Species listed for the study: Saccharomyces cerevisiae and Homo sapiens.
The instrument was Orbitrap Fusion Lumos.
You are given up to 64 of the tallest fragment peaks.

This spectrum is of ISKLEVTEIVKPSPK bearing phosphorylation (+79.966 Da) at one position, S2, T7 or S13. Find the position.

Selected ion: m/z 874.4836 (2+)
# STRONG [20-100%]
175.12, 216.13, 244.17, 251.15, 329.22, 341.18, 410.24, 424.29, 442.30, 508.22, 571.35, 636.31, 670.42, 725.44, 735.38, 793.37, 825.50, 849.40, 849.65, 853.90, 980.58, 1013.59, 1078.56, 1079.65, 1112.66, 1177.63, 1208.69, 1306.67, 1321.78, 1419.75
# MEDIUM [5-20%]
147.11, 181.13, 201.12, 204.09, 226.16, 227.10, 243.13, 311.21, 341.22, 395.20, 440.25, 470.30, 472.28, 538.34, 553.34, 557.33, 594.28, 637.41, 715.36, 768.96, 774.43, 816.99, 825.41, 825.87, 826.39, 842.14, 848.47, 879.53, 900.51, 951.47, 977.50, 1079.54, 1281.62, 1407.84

Supporting ion data: y4 at 508.22, y5 at 636.31 and b10 at 1112.66. Fit: S13, not T7. A modification at S13 accounts for b4 at 442.30, y4 at 508.22 and y9 at 1078.56, whereas one at S2 does not. Site = S13; peptide = ISKLEVTEIVKPS[+79.9663]PK.

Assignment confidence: 99%
Peak assignments: 147.11 [y1]; 201.12 [b2]; 216.13 [internal-SK]; 226.16 [y2-H2O]; 243.13 [internal-LE]; 244.17 [y2]; 311.21 [b3-H2O]; 329.22 [b3]; 410.24 [y4-H3PO4]; 424.29 [b4-H2O]; 442.30 [b4]; 470.30 [internal-KLEV]; 508.22 [y4]; 538.34 [y5-H3PO4]; 553.34 [b5-H2O]; 571.35 [b5]; 636.31 [y5]; 637.41 [y6-H3PO4]; 670.42 [b6]; 725.44 [y13-H3PO4++]; 735.38 [y6]; 768.96 [y14-H3PO4++]; 774.43 [y13++]; 825.50 [p-H3PO4++]; 848.47 [y7]; 879.53 [y8-H3PO4]; 900.51 [b8]; 977.50 [y8]; 980.58 [y9-H3PO4]; 1013.59 [b9]; 1078.56 [y9]; 1079.54 [y9 isotope]; 1079.65 [y10-H3PO4]; 1112.66 [b10]; 1177.63 [y10]; 1208.69 [y11-H3PO4]; 1306.67 [y11]; 1321.78 [y12-H3PO4]; 1419.75 [y12]